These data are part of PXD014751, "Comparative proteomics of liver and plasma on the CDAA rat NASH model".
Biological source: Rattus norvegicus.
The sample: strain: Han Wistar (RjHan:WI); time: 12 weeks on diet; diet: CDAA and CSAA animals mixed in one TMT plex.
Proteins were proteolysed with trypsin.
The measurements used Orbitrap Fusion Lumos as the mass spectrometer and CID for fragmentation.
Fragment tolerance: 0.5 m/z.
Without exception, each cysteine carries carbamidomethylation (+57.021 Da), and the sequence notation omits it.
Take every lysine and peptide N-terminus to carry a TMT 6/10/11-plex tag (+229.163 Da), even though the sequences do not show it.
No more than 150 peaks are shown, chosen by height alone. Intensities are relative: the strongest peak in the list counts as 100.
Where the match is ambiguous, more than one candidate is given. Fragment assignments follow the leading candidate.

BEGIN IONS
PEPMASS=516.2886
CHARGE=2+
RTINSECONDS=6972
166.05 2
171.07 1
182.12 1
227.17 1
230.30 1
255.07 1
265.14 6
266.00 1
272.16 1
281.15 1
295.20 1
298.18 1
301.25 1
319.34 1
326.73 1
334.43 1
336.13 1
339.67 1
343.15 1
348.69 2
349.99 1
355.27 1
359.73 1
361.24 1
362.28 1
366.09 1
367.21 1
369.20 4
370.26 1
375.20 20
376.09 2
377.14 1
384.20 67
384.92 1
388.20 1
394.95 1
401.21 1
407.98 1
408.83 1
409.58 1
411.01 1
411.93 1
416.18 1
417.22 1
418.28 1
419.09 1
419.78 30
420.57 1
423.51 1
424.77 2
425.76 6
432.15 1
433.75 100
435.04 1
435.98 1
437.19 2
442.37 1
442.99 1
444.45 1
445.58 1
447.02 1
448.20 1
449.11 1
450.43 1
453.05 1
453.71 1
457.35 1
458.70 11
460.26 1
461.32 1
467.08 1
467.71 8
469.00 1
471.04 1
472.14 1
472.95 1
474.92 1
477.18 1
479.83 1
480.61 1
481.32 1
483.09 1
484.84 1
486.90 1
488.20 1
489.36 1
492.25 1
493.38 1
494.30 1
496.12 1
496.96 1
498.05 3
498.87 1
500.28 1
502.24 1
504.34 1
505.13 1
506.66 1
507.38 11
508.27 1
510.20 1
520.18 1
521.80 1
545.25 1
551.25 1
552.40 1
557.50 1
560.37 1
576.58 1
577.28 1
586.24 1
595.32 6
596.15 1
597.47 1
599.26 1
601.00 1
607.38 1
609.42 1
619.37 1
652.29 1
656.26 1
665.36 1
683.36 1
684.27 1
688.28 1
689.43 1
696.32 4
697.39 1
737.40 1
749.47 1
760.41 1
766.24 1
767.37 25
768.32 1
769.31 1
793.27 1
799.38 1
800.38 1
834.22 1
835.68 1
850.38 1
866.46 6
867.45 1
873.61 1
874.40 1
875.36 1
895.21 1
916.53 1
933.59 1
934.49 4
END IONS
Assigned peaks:
y2 +VF	265.14
b3 +HEV	595.32
b4 +T	696.32
b4^2+	348.69
b5 +A	767.37
b5^2+	384.20
b6 +V	866.46
b6^2+	433.75
b5-H2O^2+	375.20
p-H2O^2+	507.38
b3 M+1	596.15
b4 M+1	697.39
b5 M+1	768.32
b6 M+1	867.45
Candidates:
1. HEVTAVF, probability 0.98
Molecular formula: C45[13C]4H75N10[15N]O13 | Backbone bonds with an ion: 4 of 6 | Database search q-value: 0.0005 | From protein: 2-hydroxyacyl-CoA lyase 2 (Ilvbl, A6K931) | Taxon: Rattus norvegicus | Measured neutral mass: 1030.563 Da | Cleavage: one end was not made by the enzyme | Stretches of unproven order: H1-V3